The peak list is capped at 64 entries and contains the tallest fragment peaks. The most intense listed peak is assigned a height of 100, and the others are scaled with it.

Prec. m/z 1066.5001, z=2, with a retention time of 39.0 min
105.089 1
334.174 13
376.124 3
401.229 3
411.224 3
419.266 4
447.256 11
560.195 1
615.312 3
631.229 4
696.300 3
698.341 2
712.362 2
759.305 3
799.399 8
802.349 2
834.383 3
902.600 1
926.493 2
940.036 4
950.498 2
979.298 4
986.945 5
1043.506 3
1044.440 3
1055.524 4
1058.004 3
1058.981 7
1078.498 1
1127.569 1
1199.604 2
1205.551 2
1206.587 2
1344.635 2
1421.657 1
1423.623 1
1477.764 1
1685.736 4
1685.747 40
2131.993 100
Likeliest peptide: VAYIPDEM(ox)AAQQSPSQQPR
Confidence in the match: fairly high
Modifications: oxidation on M8; Calculated mass: 2131.0004 Da; Error: -6.9 ppm; Explained intensity: 72%; Cleavages seen: 8 of 18; From protein: Insulin like growth factor 2 mRNA binding protein 3 (IGF2BP3, A0AAA9S0Y0); Order not fixed by the main ion series: V1-Y3, P5-E7, M8-A10, S15-R19
Fragment ions:
334.174  b3
447.256  b4
560.195  PDEM(ox)A internal
615.312  y5
712.362  y6
799.399  y7
834.383  y15-H2O++
1055.524  y9
1058.004  parent-NH3++
1205.551  b11
1344.635  y12
1685.747  y15
2131.993  parent

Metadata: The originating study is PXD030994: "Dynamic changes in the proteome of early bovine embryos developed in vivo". The sample under study is from Bos taurus. Proteolytic enzyme: trypsin. MS/MS acquired on timsTOF Pro.